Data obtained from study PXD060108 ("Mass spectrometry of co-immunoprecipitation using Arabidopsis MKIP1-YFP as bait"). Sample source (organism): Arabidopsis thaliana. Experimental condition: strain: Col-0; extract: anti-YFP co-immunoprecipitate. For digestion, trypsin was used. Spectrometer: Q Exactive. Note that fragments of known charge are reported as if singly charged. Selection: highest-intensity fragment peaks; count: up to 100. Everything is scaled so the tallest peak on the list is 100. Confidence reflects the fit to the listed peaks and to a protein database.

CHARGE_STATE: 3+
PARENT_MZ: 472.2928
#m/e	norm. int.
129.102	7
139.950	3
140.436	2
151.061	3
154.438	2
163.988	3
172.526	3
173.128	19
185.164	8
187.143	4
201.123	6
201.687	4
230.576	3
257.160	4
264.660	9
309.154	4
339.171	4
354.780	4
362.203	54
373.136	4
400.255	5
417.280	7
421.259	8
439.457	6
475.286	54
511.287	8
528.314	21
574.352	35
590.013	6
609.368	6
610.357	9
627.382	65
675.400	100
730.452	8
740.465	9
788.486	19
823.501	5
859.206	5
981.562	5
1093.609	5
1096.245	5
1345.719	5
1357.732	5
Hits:
#1 KSIAQVLTVISQK (99%)
Mods: none; Elemental formula: C63H115N17O19; Theoretical neutral mass: 1413.8555 Da; Precursor error: +0.7 ppm; Explained intensity: 80%; Bonds covered: 7 of 12; Observed mass: 1413.857 Da; Stretches of unproven order: K1-A4, S11-K13
Fragment ions: 129.102 [y1-H2O+]; 173.128 [int(SI-CO)]; 201.123 [int(SI)]; 257.160 [y2-H2O+]; 264.660 [b5++]; 362.203 [y3+]; 400.255 [b4+]; 421.259 [b8++]; 475.286 [y4+]; 511.287 [b5-NH3+]; 528.314 [b5+]; 574.352 [y5+]; 609.368 [b6-H2O+]; 610.357 [b6-NH3+]; 627.382 [b6+]; 675.400 [y6+]; 740.465 [b7+]; 788.486 [y7+]; 823.501 [b8-H2O+]